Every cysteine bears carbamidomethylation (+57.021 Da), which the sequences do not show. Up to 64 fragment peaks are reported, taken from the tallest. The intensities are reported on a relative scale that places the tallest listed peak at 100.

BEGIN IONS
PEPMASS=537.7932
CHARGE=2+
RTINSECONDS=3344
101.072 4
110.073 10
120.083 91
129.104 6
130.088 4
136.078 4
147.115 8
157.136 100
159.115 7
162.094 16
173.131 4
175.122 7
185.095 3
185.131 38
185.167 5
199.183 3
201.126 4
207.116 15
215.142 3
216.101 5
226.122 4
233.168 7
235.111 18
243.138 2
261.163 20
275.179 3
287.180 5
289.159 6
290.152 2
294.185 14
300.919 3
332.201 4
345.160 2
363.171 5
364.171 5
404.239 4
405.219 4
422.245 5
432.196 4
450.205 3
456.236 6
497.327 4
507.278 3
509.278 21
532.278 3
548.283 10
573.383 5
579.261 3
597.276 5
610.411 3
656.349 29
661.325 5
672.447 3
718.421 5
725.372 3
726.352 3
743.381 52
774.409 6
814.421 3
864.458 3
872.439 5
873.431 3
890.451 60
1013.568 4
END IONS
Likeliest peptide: ALFSFSQFK 99%
PTMs: none; Formula: C53H75N11O13; Explained intensity: 76%; Cleavages seen: 7 of 8; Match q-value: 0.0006; Specificity: one end was not made by the enzyme
Identified fragments: {"101.072": "imm Q", "120.083": "imm F", "129.104": "y1-H2O+", "130.088": "y1-NH3+", "147.115": "y1+", "157.136": "a2+", "185.131": "b2+", "207.116": "int(FS-CO)", "216.101": "int(SQ)", "233.168": "int(LF-CO)", "235.111": "int(FS)", "261.163": "int(LF)", "294.185": "y2+", "332.201": "b3+", "345.160": "int(FSQ-H2O)", "363.171": "int(FSQ)", "405.219": "y3-NH3+", "422.245": "y3+", "450.205": "int(SFSQ)", "509.278": "y4+", "656.349": "y5+", "725.372": "y6-H2O+", "726.352": "y6-NH3+", "743.381": "y6+", "872.439": "y7-H2O+", "873.431": "y7-NH3+", "890.451": "y7+"}

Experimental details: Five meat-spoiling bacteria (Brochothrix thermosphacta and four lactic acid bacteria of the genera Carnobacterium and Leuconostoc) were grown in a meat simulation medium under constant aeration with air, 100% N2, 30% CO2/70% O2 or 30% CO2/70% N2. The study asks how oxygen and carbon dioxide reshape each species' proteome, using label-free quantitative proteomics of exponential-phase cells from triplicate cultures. The sample: material: bacterial cells; medium: meat simulation medium; time: exponential growth phase. The sample was digested using trypsin. Note that the data were acquired on Q Exactive HF-X with HCD fragmentation.